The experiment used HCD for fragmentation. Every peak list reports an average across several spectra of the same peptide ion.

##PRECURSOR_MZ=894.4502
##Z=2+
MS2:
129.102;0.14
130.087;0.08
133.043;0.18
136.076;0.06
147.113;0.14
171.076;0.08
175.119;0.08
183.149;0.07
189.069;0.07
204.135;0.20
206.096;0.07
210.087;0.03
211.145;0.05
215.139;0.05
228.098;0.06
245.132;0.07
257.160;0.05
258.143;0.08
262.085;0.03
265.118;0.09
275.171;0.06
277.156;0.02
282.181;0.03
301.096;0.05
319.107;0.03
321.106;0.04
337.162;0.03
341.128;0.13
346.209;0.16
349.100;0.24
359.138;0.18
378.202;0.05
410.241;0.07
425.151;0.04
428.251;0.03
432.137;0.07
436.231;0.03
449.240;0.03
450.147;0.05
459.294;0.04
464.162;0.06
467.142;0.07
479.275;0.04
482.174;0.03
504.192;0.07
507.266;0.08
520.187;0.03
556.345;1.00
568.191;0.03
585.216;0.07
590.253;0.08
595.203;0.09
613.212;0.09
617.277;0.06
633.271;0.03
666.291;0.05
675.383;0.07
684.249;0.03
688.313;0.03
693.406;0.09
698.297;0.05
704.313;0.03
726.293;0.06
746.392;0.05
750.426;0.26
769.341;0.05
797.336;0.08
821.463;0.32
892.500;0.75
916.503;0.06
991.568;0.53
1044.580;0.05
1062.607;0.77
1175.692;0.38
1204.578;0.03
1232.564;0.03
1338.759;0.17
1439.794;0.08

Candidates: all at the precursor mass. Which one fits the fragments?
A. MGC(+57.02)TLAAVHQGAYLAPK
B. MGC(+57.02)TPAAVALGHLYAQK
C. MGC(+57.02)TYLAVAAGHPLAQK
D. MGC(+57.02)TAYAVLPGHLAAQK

Option C, MGC(+57.02)TYLAVAAGHPLAQK.

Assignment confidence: confident
Marked peaks:
147.11: y1
275.17: y2
346.21: y3
459.29: y4
556.35: y5
693.41: y6
750.43: y7
821.46: y8
892.50: y9
991.57: y10
1062.61: y11
1175.69: y12
1338.76: y13
1439.79: y14
189.07: b2
349.10: b3
450.15: b4
613.21: b5
726.29: b6
797.34: b7
1232.56: b12
129.10: y1-H2O
130.09: y1-NH3
257.16: y2-H2O
258.14: y2-NH3
432.14: b4-H2O
595.20: b5-H2O
321.11: a3
585.22: a5
698.30: a6
769.34: a7
183.15: internal PL-CO
211.15: internal PL
262.09: internal C(+57.02)T
265.12: internal TY
277.16: internal YL
282.18: internal PLA
301.10: internal GC(+57.02)T-H2O
319.11: internal GC(+57.02)T
337.16: internal AAGH
378.20: internal TYL
410.24: internal PLAQ
425.15: internal C(+57.02)TY
449.24: internal TYLA
482.17: internal GC(+57.02)TY
133.04: immonium C(cam)
136.08: immonium Y